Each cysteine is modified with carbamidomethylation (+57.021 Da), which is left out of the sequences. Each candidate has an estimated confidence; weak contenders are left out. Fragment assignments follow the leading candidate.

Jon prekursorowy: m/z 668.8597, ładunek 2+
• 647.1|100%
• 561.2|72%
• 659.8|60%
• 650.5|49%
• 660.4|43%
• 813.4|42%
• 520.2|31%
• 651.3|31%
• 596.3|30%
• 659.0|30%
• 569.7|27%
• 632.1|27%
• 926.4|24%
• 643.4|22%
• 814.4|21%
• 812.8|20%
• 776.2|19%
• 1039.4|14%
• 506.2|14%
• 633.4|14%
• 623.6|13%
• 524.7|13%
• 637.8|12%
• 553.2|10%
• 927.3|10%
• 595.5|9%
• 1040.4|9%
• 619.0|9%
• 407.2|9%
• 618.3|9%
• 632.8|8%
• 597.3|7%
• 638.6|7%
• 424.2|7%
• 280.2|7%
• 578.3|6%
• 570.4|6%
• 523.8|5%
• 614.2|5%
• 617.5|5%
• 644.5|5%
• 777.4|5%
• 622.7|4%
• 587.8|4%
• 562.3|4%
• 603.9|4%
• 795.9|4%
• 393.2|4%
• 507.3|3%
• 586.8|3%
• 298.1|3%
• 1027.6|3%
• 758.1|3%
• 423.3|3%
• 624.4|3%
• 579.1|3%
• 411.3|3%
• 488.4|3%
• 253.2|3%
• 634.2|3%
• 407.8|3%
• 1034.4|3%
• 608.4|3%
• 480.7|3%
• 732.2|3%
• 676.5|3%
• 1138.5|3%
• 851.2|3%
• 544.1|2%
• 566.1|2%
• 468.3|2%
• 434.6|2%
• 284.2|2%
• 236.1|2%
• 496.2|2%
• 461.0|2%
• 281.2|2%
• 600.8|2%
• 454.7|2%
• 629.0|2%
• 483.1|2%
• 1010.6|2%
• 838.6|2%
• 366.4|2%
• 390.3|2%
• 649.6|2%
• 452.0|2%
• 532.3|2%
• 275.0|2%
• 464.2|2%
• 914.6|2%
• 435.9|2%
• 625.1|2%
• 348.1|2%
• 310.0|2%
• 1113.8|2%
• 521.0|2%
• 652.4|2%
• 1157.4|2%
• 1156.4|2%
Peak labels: 424.2 = y3; 561.2 = y4; 813.4 = y6; 926.4 = y7; 1039.4 = y8; 520.2 = y8++; 618.3 = y10++; 298.1 = b3; 411.3 = b4; 776.2 = b7; 1027.6 = b9; 544.1 = y4-NH3; 280.2 = b3-H2O; 393.2 = b4-H2O; 506.2 = b5-H2O; 643.4 = b6-H2O; 407.2 = y3-NH3 or y6++; 569.7 = y9++ or b10-H2O++; 659.8 = precursor-H2O++; 507.3 = b5-H2O isotope; 562.3 = y4 isotope; 644.5 = b6-H2O isotope; 777.4 = b7 isotope; 814.4 = y6 isotope; 927.3 = y7 isotope; 1040.4 = y8 isotope
Proposed peptides: {"TPVLLHDHNER(+6)": 0.99}
Formula: C51[13C]6H91N19O18 | Share of listed intensity explained: 43% | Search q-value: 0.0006 | Source protein: Aminoacylase-1 (Acy1, Q99JW2) | Location: 368-378 | Taxon: Mus musculus

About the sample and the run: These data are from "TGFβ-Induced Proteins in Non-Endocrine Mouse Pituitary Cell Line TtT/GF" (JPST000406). Sample from Mus musculus. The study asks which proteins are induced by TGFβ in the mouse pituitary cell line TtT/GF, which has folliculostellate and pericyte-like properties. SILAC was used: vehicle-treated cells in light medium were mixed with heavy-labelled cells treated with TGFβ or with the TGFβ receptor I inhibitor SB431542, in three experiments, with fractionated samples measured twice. Enzyme: trypsin. The mass spectrometer was LTQ Orbitrap. MS2 resolution: low (0.5 m/z tolerance).